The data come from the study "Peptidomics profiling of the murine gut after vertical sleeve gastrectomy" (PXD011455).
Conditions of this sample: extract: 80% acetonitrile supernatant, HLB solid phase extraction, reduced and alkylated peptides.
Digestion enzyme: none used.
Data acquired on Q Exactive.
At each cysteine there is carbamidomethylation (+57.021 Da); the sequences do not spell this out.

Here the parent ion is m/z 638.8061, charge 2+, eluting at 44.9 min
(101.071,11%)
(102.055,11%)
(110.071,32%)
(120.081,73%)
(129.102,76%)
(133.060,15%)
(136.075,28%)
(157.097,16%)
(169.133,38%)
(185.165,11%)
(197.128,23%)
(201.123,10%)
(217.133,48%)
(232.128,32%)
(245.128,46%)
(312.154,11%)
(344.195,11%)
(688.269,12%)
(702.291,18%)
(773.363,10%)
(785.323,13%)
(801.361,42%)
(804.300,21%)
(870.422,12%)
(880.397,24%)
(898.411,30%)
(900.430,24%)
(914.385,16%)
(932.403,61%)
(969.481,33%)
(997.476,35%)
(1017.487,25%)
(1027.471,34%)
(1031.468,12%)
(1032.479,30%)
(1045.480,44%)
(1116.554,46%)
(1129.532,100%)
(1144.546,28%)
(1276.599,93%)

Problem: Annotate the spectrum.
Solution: 120.08 [F immonium], 129.10 [internal-VG-CO], 133.06 [y2], 157.10 [internal-VG], 169.13 [internal-PV-CO], 197.13 [internal-PV], 217.13 [a2], 232.13 [y3], 245.13 [b2], 312.15 [internal-PVD], 344.20 [b3], 801.36 [y8-NH3], 804.30 [b7], 914.39 [b8-H2O], 932.40 [b8], 1017.49 [a9], 1027.47 [b9-H2O], 1032.48 [y10], 1045.48 [b9], 1116.55 [a10], 1129.53 [y11], 1144.55 [b10], 1276.60 [precursor]

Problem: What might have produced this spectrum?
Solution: FPVDDDDKIVGG - near certain

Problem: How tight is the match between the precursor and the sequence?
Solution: The computed m/z is 638.8064; the error is therefore -0.5 ppm.

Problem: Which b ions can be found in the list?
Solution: b2, b3, b7, b8, b9 and b10.

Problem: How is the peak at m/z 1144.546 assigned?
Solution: The peak at m/z 1144.546 comes from b10, that is, the first 10 residues (FPVDDDDKIV), charge 1+.

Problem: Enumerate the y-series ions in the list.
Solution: y2, y3, y10 and y11.